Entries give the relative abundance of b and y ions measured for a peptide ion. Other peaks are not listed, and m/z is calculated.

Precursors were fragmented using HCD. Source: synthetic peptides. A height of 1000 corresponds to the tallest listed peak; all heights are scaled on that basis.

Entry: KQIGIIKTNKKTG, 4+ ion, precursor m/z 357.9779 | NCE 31
177.087;342 y2
257.161;366 b2
297.187;98 y8+++
305.182;268 y3
324.687;98 y6++
370.245;122 b3
388.735;903 y7++
427.266;634 b4
433.277;171 y4
445.277;1000 y8++
501.819;122 y9++
530.330;366 y10++
540.350;146 b5
547.320;146 y5
648.367;708 y6
776.462;317 y7

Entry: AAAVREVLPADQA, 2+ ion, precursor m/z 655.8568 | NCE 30
143.081;30 b2
214.119;20 b3
218.114;70 y2
333.140;70 y3
349.203;10 b7++
405.745;20 b8++
454.272;40 b9++
469.288;20 b5
501.230;460 y5
547.304;10 b11++
598.331;30 b6
611.333;20 b12++
614.314;60 y6
697.399;170 b7
810.483;1000 b8
978.573;140 b10
998.527;10 y9
1093.600;170 b11

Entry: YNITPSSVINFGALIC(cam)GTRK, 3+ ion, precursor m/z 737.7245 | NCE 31
147.113;30 y1
278.114;910 b2
391.198;140 b3
461.283;50 y4
492.245;140 b4
621.314;130 y5
675.372;50 y12++
724.906;40 y13++
734.398;90 y6
768.422;60 y14++
811.938;80 y15++
847.482;80 y7
860.464;1000 y16++
910.988;390 y17++
918.519;50 y8
967.530;110 y18++
975.540;210 y9
1024.552;10 y19++
1122.609;90 y10
1236.652;180 y11
1349.736;110 y12

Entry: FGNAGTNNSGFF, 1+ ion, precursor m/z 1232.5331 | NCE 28
313.155;338 y2
319.140;539 b3
390.177;523 b4
447.199;215 b5
548.246;277 b6
571.251;200 y5
662.289;569 b7
685.294;708 y6
776.332;1000 b8
786.342;231 y7
843.363;861 y8
863.364;708 b9
914.400;600 y9
920.386;569 b10
1028.443;246 y10
1067.454;631 b11

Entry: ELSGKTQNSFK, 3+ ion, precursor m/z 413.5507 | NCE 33
147.113;920 y1
243.134;40 b2
258.145;40 b5++
294.181;280 y2
312.161;120 y5++
381.213;330 y3
426.732;250 y7++
455.243;370 y8++
495.256;370 y4
498.759;810 y9++
623.315;250 y5
724.362;1000 y6
852.457;70 y7

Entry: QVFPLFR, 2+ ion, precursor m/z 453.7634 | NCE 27
175.119;70 y1
228.134;130 b2
266.666;570 y4++
322.187;90 y2
340.200;150 y5++
375.203;30 b3
435.271;130 y3
532.324;1000 y4
679.393;730 y5
778.461;40 y6

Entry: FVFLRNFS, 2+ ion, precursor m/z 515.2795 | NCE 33
106.050;10 y1
247.144;130 b2
392.211;10 y6++
394.213;20 b3
523.262;80 y4
636.346;180 y5
663.398;10 b5
777.441;40 b6
783.415;1000 y6
882.483;100 y7

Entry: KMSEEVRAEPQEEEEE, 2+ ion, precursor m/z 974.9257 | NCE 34
148.060;333 y1
260.143;167 b2
277.103;97 y2
347.175;56 b3
530.758;69 b9++
579.285;97 b10++
605.260;83 b5
643.314;167 b11++
704.328;83 b6
707.835;333 b12++
772.357;472 b13++
836.878;250 b14++
860.429;153 b7
889.342;319 y7
901.399;181 b15++
931.467;97 b8
1060.509;1000 b9
1157.562;83 b10
1245.523;83 y10
1285.620;194 b11
1414.663;111 b12

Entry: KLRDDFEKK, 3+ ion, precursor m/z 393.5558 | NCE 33
147.113;781 y1
275.208;469 y2
276.163;62 y4++
314.674;94 b5++
388.208;219 b6++
398.287;31 b3
404.250;94 y3
452.730;94 b7++
469.241;125 y7++
513.314;62 b4
516.777;250 b8++
525.783;1000 y8++
551.319;156 y4
628.341;187 b5
666.346;62 y5
775.410;94 b6
781.373;31 y6
904.452;969 b7